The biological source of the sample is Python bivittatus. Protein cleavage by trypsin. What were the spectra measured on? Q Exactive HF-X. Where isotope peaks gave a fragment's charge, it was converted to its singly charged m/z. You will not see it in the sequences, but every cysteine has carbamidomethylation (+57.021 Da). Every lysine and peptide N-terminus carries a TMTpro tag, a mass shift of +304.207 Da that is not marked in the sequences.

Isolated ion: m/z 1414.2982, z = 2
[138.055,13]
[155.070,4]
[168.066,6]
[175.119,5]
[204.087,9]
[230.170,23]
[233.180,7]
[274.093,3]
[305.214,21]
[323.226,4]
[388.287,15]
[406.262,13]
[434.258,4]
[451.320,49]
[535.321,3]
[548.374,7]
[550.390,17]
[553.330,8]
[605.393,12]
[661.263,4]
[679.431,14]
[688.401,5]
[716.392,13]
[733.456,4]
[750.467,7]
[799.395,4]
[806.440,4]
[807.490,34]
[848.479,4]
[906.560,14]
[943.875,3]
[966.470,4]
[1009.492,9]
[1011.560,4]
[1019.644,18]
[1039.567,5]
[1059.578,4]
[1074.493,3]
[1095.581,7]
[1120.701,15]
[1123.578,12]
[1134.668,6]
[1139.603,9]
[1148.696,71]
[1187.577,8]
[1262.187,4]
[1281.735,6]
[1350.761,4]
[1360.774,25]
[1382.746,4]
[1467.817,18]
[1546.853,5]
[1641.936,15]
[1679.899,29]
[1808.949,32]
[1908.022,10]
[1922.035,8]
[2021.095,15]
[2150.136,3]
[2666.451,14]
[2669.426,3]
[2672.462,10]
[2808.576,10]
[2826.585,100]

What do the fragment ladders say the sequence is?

With m/z 1414.2982 and charge 2+, the precursor has a neutral mass of 2826.582 Da.

Reading the y ions from the C-terminus, with water plus a proton (19.018) as the start:
y1 451.320: +432.302 = K(+304.21)
y2 550.390: +99.070 = V
y3 679.431: +129.041 = E
y4 750.467: +71.036 = A
y5 807.490: +57.023 = G
y6 906.560: +99.070 = V
y7 1019.644: +113.084 = L/I
y8 1134.668: +115.024 = D
y9 1281.735: +147.067 = F
y10 1467.817: +186.082 = W
y12 1679.899: +212.082 = a gap that may be D + P (this step gives no order)
Taking the last y ion from MH+ leaves 1147.69 = a gap of unknown composition

b ions: N-terminus first, starting mass one proton (1.007):
b1 406.262: +405.255 = T with the terminal +304.21
b2 553.330: +147.068 = F
b3 716.392: +163.062 = Y
b4 1148.696: +432.304 = K(+304.21)
b6 1360.774: +212.078 = a gap that may be D + P (this step gives no order)
b7 1546.853: +186.079 = W
b9 1808.949: +262.096 = a gap that may be D + F, or M + M (this step gives no order)
b10 1922.035: +113.086 = L/I
b11 2021.095: +99.060 = V

From these steps alone: TFYK(212.078 Da)WFDLVGAEVK. L = Leu or Ile.

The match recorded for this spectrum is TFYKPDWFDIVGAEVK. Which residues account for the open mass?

PD weighs 212.080, for the gap of 212.078.
The peptide's calculated mass is 2826.578 Da.

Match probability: 0.99
Peaks accounted for: cleaved tag at 305.214, b_1 at 406.262, y_1 at 451.320, b_2-H2O at 535.321, y_2 at 550.390, b_2 at 553.330, internal PDWFD at 661.263, y_3 at 679.431, a_3 at 688.401, b_3 at 716.392, y_4 at 750.467, y_5 at 807.490, y_6 at 906.560, y_7 at 1019.644, b_12++ at 1039.567, a_4 at 1120.701, y_8 at 1134.668, b_14++ at 1139.603, b_4 at 1148.696, y_9 at 1281.735, b_6 at 1360.774, y_10 at 1467.817, b_7 at 1546.853, y_12 at 1679.899, b_9 at 1808.949, b_10 at 1922.035, b_11 at 2021.095